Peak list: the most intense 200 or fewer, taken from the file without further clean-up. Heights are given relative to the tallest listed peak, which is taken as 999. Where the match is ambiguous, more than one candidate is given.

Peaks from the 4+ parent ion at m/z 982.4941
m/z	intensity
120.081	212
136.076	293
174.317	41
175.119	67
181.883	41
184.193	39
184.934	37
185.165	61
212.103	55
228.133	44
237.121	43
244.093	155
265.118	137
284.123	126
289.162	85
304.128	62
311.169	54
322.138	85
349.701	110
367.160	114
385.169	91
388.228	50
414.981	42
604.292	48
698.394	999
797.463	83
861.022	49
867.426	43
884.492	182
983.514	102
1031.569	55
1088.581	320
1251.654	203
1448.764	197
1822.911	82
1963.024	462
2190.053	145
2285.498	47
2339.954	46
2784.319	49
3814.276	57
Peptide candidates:
1. YTGLEGDVLGIDRFGASAPGETIINEYGFSVPNVVNR - fairly high
PTMs: none
Precursor mass error: -0.3 ppm
Source protein: Transketolase (tkt, P45694)
Position in protein: 624-660
Taxon: Bacillus subtilis
Measured neutral mass: 3925.947 Da
Order taken from the database: Y1-T2, L4-A18, P19-E26, P32-V34
Marked peaks: immonium F at 120.08, immonium Y at 136.08, y1 at 175.12, PN internal at 212.10, IN internal at 228.13, a2 at 237.12, NE internal at 244.09, b2 at 265.12, PGE internal at 284.12, y2 at 289.16, b3-H2O at 304.13, VPN internal at 311.17, b3 at 322.14, y6++ at 349.70, PGET internal at 385.17, y3 at 388.23, y6 at 698.39, y7 at 797.46, b17-H2O++ at 867.43, y8 at 884.49, y9 at 1031.57, y10 at 1088.58, y11 at 1251.65, b18 at 1822.91, b22-NH3 at 2190.05

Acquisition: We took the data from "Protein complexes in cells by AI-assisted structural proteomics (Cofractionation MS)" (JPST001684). The sample comes from Bacillus subtilis subsp. subtilis str. 168. Cleaved with trypsin. The measurements were made on Q Exactive.